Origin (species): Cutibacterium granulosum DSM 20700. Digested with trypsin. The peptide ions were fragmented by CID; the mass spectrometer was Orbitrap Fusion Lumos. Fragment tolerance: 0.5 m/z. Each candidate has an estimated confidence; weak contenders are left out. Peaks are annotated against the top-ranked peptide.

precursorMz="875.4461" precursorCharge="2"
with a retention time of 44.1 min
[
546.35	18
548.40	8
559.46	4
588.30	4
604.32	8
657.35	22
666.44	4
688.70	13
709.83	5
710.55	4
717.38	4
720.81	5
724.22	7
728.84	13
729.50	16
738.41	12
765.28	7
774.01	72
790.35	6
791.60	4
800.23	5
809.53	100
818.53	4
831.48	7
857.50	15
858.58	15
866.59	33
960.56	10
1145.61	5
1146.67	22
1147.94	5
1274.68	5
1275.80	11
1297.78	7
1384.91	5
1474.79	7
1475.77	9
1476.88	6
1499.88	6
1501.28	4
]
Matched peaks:
604.32,y6
790.35,y8 +SV
1297.78,y13
1384.91,y14 +S
1499.88,y15 +D
960.56,b9
1146.67,b11 +SV
1275.80,b12 +E
1475.77,b14 +TV
738.41,b14^2
774.01,b15^2 +A
809.53,b16^2 +A
548.40,b5-H2O
729.50,b14-H2O^2
866.59,precursor-H2O^2
1476.88,b14 iso1
Possible sequences: {"LHDSITGHVSVETVAAN": "99%"}
Theoretical neutral mass: 1748.8693 Da
Error: +4.8 ppm
Explained intensity: 64%
Cleavages seen: 9 of 16
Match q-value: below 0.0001